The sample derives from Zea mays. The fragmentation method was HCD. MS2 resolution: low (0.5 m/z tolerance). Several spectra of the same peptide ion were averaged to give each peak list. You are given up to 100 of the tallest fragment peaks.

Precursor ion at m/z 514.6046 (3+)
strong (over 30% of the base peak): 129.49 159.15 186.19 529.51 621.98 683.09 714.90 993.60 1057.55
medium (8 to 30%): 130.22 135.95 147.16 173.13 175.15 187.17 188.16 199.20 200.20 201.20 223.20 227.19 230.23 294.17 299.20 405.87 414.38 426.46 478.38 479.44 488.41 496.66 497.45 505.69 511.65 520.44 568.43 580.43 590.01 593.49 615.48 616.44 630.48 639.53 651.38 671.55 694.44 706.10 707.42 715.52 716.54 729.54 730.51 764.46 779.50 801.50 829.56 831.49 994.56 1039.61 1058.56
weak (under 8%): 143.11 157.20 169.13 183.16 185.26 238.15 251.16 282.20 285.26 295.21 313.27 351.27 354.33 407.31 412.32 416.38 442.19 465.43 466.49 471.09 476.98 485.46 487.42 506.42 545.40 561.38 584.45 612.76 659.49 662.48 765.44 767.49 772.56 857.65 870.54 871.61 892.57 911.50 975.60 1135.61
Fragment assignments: y1 +K (147.16) | y2 +M[+15.9949] (294.17) | y3 +L (407.31) | y4 +A (478.38) | y6 +TD (694.44) | y7 +H (831.49) | y9 +PE (1057.55) | y9 2+ (529.51) | y11 2+ +GK (621.98) | y12 2+ +V (671.55) | y13 2+ +S (714.90) | b2 +IS (201.20) | b5 +VGK (485.46) | b11 (1135.61) | b11 2+ (568.43) | y1-NH3 (130.22) | b2-H2O (183.16) | b3-H2O (282.20) | a2 (173.13) | y10 2+ or y5 (593.49) | y9 iso1 (1058.56)
Best hit: ISVGKPEHTDALM[+15.9949]K (prob. 99%)
Modified residues: oxidation on M13
Molecular formula: C66H112N18O22S
Matched intensity: 27%
Backbone bonds with an ion: 10 of 13
Residues the ladder does not order: G4-K5, P6-E7, T9-D10